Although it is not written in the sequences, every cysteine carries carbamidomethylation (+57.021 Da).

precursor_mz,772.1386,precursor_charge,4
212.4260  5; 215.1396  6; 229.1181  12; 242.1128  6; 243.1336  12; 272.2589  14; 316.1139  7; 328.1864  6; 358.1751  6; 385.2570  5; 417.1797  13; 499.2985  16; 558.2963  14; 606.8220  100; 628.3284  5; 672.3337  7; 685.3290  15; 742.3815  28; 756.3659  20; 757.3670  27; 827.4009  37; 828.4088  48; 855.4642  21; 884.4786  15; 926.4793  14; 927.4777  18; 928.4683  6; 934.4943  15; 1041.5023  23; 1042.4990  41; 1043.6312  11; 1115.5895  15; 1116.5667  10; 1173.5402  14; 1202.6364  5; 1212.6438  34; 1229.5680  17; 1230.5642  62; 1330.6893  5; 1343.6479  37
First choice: VDIWSLGIMAIEMVEGEPPYLNENPLR
P(correct): 90%
Modified residues: none | Chemical formula: C139H217N33O42S2 | Cleavages seen: 8 of 26 | Precursor neutral mass: 3084.525 Da | Order taken from the database: V1-I3, W4-I8, M9-E17, P19-Y20, N22-E23, P25-R27
Labelled peaks: 606.82 = y10^2+; 1212.64 = y10; 742.38 = y6; 855.46 = y7; 499.30 = y4; 1115.59 = y9; 884.48 = b8; 558.30 = y9^2+; 417.18 = internal MVEG; 316.11 = internal EGE; 358.18 = internal PPY; 328.19 = b3; 385.26 = y3

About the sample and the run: The sample was taken from Homo sapiens. The sample: material: lung tissue; clinical group: lung adenocarcinoma tumor; method: nanoLC-MS/MS, Q Exactive Plus, data-dependent, label-free. Digestion protease: trypsin. Ion dissociation was performed by HCD.